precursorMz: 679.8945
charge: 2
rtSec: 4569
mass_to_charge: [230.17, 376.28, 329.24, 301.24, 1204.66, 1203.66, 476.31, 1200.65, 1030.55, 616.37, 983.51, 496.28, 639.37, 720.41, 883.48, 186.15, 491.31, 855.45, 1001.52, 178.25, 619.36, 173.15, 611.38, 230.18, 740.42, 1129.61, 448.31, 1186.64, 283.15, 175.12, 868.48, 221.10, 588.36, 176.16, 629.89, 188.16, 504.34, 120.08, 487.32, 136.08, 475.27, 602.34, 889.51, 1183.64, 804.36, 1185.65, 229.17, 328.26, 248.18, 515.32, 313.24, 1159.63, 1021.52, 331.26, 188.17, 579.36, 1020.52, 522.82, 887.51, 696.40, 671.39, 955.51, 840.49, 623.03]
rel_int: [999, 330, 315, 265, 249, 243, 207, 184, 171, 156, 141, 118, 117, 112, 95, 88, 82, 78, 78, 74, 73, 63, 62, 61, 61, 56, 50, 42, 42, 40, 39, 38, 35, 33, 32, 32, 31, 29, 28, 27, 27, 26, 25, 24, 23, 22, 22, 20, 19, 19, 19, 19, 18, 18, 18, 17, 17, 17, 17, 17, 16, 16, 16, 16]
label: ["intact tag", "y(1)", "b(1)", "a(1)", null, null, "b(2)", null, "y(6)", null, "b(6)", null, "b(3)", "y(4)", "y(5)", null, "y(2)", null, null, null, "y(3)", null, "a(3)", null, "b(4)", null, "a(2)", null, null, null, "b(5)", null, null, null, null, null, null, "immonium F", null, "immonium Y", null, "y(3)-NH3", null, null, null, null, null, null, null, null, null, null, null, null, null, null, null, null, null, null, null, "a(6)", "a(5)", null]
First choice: (+229.16)-VFYTQDK(+229.16)
Probability: 0.99
Modified residues: a TMT 6/10/11-plex tag on the N-terminus and a TMT 6/10/11-plex tag on K7 | Calculated mass: 1357.7647 Da | Mass error: +7.1 ppm | Intensity explained: 59% | Bonds covered: 6 of 6 | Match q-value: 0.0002 | From protein: nitrite reductase (cytochrome; ammonia-forming) (Dhaf_4234, B8FUH1) | Position in protein: 311-317 | Order taken from the database: none

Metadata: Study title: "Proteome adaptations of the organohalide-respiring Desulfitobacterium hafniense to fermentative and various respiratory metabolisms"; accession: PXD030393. Material from Desulfitobacterium hafniense DCB-2 was analysed. Sample conditions: strain: DCB-2; material: cells; extract: OFF-Gel peptide fraction; fraction: 07. The peptides come from proteins digested with trypsin. Fragmentation was carried out by HCD, with Orbitrap Fusion Lumos as the instrument.